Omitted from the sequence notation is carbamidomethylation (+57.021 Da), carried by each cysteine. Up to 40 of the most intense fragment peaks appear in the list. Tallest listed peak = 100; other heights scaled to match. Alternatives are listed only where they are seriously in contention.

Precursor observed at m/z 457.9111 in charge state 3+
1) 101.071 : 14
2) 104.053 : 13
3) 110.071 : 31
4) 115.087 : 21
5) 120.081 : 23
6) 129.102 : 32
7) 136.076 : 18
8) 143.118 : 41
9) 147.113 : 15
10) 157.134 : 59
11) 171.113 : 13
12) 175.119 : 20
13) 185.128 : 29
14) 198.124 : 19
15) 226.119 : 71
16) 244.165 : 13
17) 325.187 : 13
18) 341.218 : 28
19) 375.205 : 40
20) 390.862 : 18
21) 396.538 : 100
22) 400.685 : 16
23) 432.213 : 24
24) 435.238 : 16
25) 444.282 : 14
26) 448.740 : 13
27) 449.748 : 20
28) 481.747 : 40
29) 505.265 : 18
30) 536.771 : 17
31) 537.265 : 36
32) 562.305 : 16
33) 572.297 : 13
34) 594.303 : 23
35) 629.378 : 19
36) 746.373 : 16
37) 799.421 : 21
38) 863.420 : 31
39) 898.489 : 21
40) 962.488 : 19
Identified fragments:
101.071 immonium Q
104.053 immonium M
110.071 immonium H
136.076 immonium Y
157.134 a2
175.119 y1
185.128 b2
325.187 int(PQV)
396.538 y10+++
432.213 y7++
435.238 y3
449.748 y8-CH4SO++
481.747 y8++
537.265 y9-NH3++
562.305 y10-CH4SO++
572.297 y4
594.303 y10++
799.421 y7-CH4SO
863.420 y7
898.489 y8-CH4SO
962.488 y8
Proposed sequence: LAPQVGAYHLM(ox)R
P(correct): 99%
Formula: C61H98N18O16S | Calculated mass: 1370.7129 Da | Bond coverage: 6 of 11 | Species: Streptomyces albidoflavus | Order taken from the database: L1-A2, P3-Q4, G6-Y8, L10-M11

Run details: Digestion was done with trypsin. Measured on Orbitrap Exploris 480 (HCD).